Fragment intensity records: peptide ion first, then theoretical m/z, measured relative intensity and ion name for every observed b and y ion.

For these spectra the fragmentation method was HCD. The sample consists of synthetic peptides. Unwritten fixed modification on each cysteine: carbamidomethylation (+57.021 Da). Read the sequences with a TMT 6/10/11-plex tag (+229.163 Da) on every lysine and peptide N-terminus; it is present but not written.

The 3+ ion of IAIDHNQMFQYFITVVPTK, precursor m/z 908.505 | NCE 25
287.692 2 y_3^2
343.254 1 b_1
376.276 5 y_1
447.256 1 b_6^2
477.323 2 y_2
511.285 7 b_7^2
574.376 100 y_3
576.805 9 b_8^2
642.402 2 b_4
650.339 11 b_9^2
673.445 48 y_4
714.369 36 b_10^2
772.513 16 y_5
779.461 2 b_5
795.900 51 b_11^2
869.435 54 b_12^2
873.561 29 y_6
893.504 2 b_6
925.977 38 b_13^2
976.501 21 b_14^2
986.645 13 y_7
1021.563 2 b_7
1026.035 5 b_15^2
1075.569 11 b_16^2
1133.713 9 y_8
1152.603 3 b_8
1296.776 4 y_9
1299.672 3 b_9
1424.835 2 y_10
1427.730 2 b_10

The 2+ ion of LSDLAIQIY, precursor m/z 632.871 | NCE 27
182.081 7 y_1
295.165 16 y_2
423.224 4 y_3
430.286 1 b_2
545.313 3 b_3
658.397 11 b_4
729.434 100 b_5
842.518 46 b_6
970.577 75 b_7
1083.661 2 b_8

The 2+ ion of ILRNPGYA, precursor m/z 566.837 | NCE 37
253.118 40 y_2
310.140 6 y_3
343.254 70 b_1
363.745 100 b_4^2
407.193 38 y_4
412.271 8 b_5^2
440.782 49 b_6^2
456.338 29 b_2
521.235 5 y_5
522.314 36 b_7^2
612.439 16 b_3
677.337 13 y_6
726.482 11 b_4
790.421 36 y_7
880.557 13 b_6

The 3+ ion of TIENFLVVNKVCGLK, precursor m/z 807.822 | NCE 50
331.218 91 b_1
376.276 62 y_1
444.302 41 b_2
489.360 13 y_2
546.381 19 y_3
573.345 66 b_3
687.387 100 b_4
706.412 22 y_4
805.480 10 y_5
834.456 58 b_5
947.540 31 b_6
1046.608 11 b_7
1276.781 2 y_7

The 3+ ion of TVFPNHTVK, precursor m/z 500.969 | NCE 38
331.218 21 b_1
357.229 13 y_4^2
376.276 73 y_1
414.250 1 y_5^2
430.286 65 b_2
462.777 5 y_6^2
463.258 13 b_6^2
475.344 100 y_2
513.782 7 b_7^2
536.311 2 y_7^2
576.392 89 y_3
577.355 98 b_3
674.407 5 b_4
713.451 10 y_4
788.450 61 b_5
827.494 4 y_5
924.546 3 y_6

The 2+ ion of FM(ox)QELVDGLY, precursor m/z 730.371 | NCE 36
182.081 16 y_1
295.165 5 y_2
377.239 6 b_1
524.274 20 b_2
652.333 25 b_3
781.375 100 b_4
894.459 79 b_5
993.528 13 b_6
1108.555 16 b_7
1165.576 40 b_8
1278.660 1 b_9

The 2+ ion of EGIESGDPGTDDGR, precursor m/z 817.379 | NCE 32
175.119 2 y_1
232.140 24 y_2
347.167 13 y_3
359.213 6 b_1
416.234 3 b_2
462.194 1 y_4
529.318 6 b_3
658.361 7 b_4
717.316 100 y_7
745.393 2 b_5
802.414 2 b_6
917.441 87 b_7
976.397 3 y_10
1105.439 2 y_11
1275.545 2 y_13
1287.590 4 b_11
1402.617 6 b_12

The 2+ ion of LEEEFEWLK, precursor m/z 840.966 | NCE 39
343.254 48 b_1
376.276 100 y_1
472.297 46 b_2
489.360 45 y_2
601.339 33 b_3
675.439 43 y_3
730.382 47 b_4
804.482 16 y_4
877.450 26 b_5
951.550 16 y_5
1006.493 59 b_6
1080.593 8 y_6
1192.572 18 b_7
1209.635 8 y_7
1305.656 9 b_8
1338.678 7 y_8

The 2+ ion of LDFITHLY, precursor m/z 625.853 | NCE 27
182.081 1 y_1
295.165 8 y_2
432.224 9 y_3
458.281 6 b_2
478.774 100 b_6^2
533.272 5 y_4
535.316 73 b_7^2
605.350 5 b_3
718.434 13 b_4
793.424 2 y_6
819.481 49 b_5
956.540 14 b_6

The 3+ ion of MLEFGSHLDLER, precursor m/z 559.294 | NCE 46
175.119 68 y_1
304.162 7 y_2
361.211 73 b_1
391.711 6 y_6^2
417.246 65 y_3
474.295 60 b_2
516.263 2 b_7^2
532.273 39 y_4
603.337 100 b_3
630.318 2 b_9^2
645.357 42 y_5
750.406 21 b_4
782.416 7 y_6
807.427 30 b_5
869.448 4 y_7
894.459 15 b_6
926.469 7 y_8
1073.537 3 y_9
1202.580 1 y_10

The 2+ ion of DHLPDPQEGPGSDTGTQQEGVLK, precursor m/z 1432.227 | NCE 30
345.197 9 b_1
376.276 12 y_1
482.256 15 b_2
489.360 9 y_2
595.340 52 b_3
645.450 12 y_4
807.420 100 b_5
1135.061 6 y_20^2
1161.574 9 b_8
1188.051 3 b_21^2
1191.603 6 y_21^2
1218.595 3 b_9
1260.132 9 y_22^2
1289.726 18 y_10
1574.728 9 b_13
1645.859 3 y_14
1702.881 9 y_15

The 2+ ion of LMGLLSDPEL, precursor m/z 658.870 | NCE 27
132.102 3 y_1
261.145 4 y_2
343.254 5 b_1
358.197 81 y_3
473.224 6 y_4
474.295 4 b_2
531.316 3 b_3
644.400 37 b_4
757.484 20 b_5
844.516 16 b_6
959.543 100 b_7
1056.596 2 b_8
1185.639 7 b_9